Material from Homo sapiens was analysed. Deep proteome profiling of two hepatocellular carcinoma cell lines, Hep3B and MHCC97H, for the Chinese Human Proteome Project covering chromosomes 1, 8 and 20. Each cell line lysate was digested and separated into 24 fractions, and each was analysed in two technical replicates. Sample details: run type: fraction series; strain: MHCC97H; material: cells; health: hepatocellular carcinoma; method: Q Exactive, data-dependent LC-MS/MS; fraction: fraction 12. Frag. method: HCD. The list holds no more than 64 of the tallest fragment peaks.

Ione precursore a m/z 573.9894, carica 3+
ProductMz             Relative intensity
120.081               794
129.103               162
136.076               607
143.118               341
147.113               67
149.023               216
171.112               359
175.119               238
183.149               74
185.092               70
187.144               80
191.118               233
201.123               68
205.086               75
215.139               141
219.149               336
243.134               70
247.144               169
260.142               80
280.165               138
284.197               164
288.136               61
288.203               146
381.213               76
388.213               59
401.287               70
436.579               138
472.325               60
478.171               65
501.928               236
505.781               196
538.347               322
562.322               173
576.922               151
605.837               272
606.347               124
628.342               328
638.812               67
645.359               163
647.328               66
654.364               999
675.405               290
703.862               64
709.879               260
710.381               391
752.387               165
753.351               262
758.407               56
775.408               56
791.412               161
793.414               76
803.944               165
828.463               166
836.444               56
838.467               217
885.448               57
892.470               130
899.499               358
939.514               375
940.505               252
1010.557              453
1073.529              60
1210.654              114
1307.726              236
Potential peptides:
1. IGIEPSLATYHHIIR (0.99)
Mods: none | Molecular formula: C79H126N22O21 | Calculated monoisotopic mass: 1718.9468 Da | Error: -0.2 ppm | Matched intensity: 54% | Protein's organism: Homo sapiens
What each peak is:
- 175.119: y1
- 288.203: y2
- 401.287: y3
- 538.347: y4
- 675.405: y5
- 838.467: y6
- 939.514: y7
- 1010.557: y8
- 505.781: y8²⁺
- 562.322: y9²⁺
- 605.837: y10²⁺
- 1307.726: y11
- 654.364: y11²⁺
- 803.944: y14²⁺
- 171.112: b2
- 284.197: b3
- 645.359: y11-H2O²⁺
- 709.879: y12-H2O²⁺
- 143.118: a2
- 185.092: PS internal
- 201.123: SL internal
- 215.139: IE-CO internal
- 243.134: IE internal
- 136.076: imm(Y)
- 710.381: y12-H2O²⁺ isotope